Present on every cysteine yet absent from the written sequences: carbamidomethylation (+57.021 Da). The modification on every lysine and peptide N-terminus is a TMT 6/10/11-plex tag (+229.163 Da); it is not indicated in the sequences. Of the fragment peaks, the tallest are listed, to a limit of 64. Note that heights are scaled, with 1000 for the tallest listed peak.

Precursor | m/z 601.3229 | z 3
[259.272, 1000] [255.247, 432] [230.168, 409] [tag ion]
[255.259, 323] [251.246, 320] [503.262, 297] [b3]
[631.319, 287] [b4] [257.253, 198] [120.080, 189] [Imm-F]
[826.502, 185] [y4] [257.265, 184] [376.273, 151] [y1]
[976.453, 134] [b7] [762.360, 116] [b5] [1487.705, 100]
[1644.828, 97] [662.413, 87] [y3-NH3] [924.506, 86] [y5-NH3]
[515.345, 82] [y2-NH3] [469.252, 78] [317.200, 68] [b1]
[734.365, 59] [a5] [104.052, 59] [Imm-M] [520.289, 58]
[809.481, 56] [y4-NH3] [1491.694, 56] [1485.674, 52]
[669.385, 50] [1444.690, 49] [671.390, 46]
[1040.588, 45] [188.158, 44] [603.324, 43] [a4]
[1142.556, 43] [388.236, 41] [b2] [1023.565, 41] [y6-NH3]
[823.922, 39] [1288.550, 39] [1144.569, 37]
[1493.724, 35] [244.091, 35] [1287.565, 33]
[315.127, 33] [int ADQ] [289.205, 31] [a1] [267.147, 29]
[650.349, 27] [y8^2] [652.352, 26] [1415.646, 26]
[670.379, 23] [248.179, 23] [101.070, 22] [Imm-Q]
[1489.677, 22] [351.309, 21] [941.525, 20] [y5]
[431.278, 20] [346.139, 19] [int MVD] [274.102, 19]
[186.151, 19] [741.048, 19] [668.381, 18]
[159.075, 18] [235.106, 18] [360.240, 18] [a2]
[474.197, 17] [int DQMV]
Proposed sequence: SADQMVDFFRK, 0.99
Elemental formula: C75[13C]8H130N18[15N]2O22S | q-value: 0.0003 | Protein match: Uncharacterized protein (MGAL_10B055462, A0A8B6GZE3)

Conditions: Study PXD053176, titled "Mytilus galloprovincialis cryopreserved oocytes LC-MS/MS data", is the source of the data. Sampled organism(s): Mytilus galloprovincialis. The proteins underwent trypsin digestion. The peptides were measured on LTQ Orbitrap Elite.